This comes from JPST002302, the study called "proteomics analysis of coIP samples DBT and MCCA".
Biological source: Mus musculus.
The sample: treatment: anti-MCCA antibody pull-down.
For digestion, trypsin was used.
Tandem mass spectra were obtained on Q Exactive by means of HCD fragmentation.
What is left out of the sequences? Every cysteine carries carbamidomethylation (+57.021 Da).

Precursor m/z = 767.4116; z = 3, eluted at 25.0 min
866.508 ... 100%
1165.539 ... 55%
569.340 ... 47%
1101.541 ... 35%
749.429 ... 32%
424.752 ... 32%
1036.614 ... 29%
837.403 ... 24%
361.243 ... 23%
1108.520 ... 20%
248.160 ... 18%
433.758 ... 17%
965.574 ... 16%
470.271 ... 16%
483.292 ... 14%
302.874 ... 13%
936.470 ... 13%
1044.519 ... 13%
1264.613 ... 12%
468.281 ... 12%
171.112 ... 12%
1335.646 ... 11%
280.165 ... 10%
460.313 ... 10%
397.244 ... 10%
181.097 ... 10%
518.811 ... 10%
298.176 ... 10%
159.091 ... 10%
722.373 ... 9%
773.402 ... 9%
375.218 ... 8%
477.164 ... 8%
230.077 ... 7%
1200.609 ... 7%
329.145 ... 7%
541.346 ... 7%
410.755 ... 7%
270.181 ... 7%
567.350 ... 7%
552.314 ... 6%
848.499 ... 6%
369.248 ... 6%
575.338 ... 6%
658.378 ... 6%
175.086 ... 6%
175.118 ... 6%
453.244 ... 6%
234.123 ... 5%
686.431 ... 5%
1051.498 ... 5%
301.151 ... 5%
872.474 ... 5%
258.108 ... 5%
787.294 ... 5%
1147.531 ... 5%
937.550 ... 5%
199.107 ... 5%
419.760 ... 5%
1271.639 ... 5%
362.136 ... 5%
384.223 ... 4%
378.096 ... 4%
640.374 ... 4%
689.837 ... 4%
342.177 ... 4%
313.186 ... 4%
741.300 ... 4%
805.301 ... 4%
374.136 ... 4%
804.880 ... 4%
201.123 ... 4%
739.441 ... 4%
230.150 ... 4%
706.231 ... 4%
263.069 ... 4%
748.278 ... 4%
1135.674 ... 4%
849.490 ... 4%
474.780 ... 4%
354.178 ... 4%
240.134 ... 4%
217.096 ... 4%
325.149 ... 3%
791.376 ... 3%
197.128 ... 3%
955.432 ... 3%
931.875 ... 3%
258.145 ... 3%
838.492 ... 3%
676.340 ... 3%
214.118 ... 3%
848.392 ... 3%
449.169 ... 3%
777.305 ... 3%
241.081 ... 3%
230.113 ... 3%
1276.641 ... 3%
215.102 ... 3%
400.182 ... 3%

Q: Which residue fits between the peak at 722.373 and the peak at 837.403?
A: gap=115.030; residue=aspartate (D); residue mass=115.027

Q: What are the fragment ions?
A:
mz,ion
171.112,internal-VA
181.097,internal-PT-H2O
197.128,internal-VP
199.107,internal-PT
201.123,internal-TV
214.118,internal-NV
215.102,internal-DV
230.077,internal-GGD
230.150,y2-H2O
240.134,b2-NH3
248.160,y2
263.069,internal-DM(+15.99)
270.181,internal-VVA
280.165,internal-VPT-H2O
298.176,internal-VPT
313.186,internal-NVV
329.145,internal-VGGD
342.177,internal-QNV
354.178,b3-NH3
361.243,y3
362.136,internal-VDM(+15.99)
369.248,internal-VVAV
375.218,b7-H2O(2+)
378.096,internal-DM(+15.99)D
384.223,b7(2+)
397.244,internal-VVPT
424.752,b8-H2O(2+)
433.758,b8(2+)
453.244,b4-NH3
460.313,y4
468.281,internal-PTVVA
470.271,b4
474.780,b9-NH3(2+)
477.164,internal-DVDM(+15.99)
483.292,b9(2+)
518.811,b10(2+)
541.346,a5
552.314,b5-NH3
567.350,internal-PTVVAV
569.340,b5
575.338,y5
658.378,y6-CH4SO
722.373,y6
749.429,b7-H2O
773.402,y7-CH4SO
837.403,y7
848.499,b8-H2O
849.490,b8-NH3
866.508,b8
872.474,y8-CH4SO
936.470,y8
965.574,b9
1036.614,b10
1044.519,y10-CH4SO
1051.498,y9
1101.541,y11-CH4SO
1108.520,y10
1135.674,b11
1147.531,y11-H2O
1165.539,y11
1200.609,y12-CH4SO
1264.613,y12
1271.639,y13-CH4SO
1335.646,y13

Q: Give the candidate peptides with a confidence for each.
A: KQNVVPTVVAVGGDVDM(+15.99)DVLTK
Estimated confidence: 99%

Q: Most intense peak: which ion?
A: m/z 866.508 is due to b8, that is, the first 8 residues (KQNVVPTV), charge 1+.

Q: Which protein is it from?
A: Collagen alpha-2(VI) chain (Col6a2, Q02788), residues 981 to 1002.